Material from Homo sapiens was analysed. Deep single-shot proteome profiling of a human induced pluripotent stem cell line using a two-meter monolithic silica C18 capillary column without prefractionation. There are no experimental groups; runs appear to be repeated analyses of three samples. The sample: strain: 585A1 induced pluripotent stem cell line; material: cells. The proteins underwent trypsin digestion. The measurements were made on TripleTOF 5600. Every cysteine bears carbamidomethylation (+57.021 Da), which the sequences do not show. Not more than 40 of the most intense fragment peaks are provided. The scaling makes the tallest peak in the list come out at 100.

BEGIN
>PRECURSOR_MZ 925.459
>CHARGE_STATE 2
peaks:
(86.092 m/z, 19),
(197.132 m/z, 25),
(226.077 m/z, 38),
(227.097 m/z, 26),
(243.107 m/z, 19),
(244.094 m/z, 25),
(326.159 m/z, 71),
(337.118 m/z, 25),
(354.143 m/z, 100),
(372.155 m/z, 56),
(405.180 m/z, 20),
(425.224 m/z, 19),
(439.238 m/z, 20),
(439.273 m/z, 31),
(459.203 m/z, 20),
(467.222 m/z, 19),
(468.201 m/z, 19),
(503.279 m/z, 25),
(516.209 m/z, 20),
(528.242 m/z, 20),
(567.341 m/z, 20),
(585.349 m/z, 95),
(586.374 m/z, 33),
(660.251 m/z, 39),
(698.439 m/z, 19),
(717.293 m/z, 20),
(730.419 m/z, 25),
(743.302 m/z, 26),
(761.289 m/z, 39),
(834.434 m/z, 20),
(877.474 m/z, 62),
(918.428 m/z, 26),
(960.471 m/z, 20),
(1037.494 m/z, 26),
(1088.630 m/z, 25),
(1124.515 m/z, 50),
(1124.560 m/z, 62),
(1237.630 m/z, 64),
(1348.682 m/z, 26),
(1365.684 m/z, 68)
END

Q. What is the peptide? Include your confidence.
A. ENQLQLSCFINQEVK, probability 99%

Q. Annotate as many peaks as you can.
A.
| m/z | ion |
|---|---|
| 354.143 | b3-18 |
| 1365.684 | y11 |
| 1237.630 | y10 |
| 877.474 | y7 |
| 1124.560 | y9 |
| 372.155 | b3 |
| 1348.682 | y11-17 |
| 1037.494 | y8 |
| 503.279 | y4 |
| 730.419 | y6 |
| 244.094 | b2 |
| 439.238 | y7(2+) |
| 243.107 | int NQ |
| 467.222 | b4-18 |
| 468.201 | b4-17 |

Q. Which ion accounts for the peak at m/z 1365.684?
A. Ion: y11. m/z: 1365.684. Corresponds to the last 11 residues (QLSCFINQEVK), charge 1+.

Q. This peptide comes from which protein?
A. Ubiquitin carboxyl-terminal hydrolase 14 (USP14, P54578), residues 270 to 284.

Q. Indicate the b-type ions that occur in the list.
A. b2 and b3.